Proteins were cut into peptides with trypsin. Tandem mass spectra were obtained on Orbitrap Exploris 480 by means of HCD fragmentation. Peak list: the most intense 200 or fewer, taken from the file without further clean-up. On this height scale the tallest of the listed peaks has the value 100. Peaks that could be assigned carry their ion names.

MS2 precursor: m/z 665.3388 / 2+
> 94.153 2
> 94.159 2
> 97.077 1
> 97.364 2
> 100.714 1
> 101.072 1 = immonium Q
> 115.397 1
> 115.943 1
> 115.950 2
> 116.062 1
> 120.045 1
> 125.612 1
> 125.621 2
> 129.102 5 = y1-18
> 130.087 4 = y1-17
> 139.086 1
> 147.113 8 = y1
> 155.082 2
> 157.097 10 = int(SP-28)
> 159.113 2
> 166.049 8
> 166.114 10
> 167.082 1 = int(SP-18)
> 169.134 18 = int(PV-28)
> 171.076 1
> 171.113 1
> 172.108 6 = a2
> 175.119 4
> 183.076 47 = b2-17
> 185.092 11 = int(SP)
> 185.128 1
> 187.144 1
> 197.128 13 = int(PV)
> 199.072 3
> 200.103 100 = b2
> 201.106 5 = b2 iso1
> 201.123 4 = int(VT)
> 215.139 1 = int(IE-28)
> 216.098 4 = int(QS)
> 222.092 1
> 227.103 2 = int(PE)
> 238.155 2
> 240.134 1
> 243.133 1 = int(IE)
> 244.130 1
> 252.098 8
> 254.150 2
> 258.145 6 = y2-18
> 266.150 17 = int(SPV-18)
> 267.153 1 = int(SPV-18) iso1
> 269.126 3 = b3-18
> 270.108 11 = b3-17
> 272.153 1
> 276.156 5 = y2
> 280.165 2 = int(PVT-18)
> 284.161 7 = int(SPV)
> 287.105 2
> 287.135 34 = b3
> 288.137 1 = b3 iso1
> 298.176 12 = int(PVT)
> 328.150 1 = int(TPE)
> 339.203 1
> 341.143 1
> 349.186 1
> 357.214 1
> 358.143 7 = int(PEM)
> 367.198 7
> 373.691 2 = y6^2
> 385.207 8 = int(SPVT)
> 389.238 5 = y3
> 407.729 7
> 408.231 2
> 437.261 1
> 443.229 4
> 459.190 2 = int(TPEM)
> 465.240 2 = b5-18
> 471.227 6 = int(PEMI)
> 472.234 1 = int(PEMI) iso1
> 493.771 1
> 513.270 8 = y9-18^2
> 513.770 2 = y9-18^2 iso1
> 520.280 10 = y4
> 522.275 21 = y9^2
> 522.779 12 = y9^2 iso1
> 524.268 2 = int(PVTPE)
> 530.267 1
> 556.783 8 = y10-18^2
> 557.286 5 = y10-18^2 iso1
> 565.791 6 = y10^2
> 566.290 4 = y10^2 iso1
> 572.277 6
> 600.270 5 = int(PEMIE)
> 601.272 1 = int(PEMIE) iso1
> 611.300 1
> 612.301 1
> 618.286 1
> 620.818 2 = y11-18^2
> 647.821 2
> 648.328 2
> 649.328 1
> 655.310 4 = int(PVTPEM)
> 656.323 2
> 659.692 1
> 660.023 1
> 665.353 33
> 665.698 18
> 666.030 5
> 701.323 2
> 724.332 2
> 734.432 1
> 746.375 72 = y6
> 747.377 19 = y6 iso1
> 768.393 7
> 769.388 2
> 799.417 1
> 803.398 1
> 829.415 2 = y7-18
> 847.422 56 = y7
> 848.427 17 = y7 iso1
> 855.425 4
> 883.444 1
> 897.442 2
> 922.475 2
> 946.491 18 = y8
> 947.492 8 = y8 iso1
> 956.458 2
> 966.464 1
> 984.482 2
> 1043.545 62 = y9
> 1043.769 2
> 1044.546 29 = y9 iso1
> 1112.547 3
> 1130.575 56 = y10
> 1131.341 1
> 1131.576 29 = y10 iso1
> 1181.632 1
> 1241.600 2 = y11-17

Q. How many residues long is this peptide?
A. Peptide length = 12 residues.

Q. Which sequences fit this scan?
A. AQSPVTPEMIEK 99%

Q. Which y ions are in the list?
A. y1, y2, y3, y4, y6, y7, y8, y9 and y10.

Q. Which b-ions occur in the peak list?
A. b2 and b3.

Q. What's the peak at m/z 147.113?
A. m/z 147.113 is identified as y1, representing the last residue (K), charge 1+.

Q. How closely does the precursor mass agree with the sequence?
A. The m/z calculates to 665.3396, so the error is -1.2 ppm.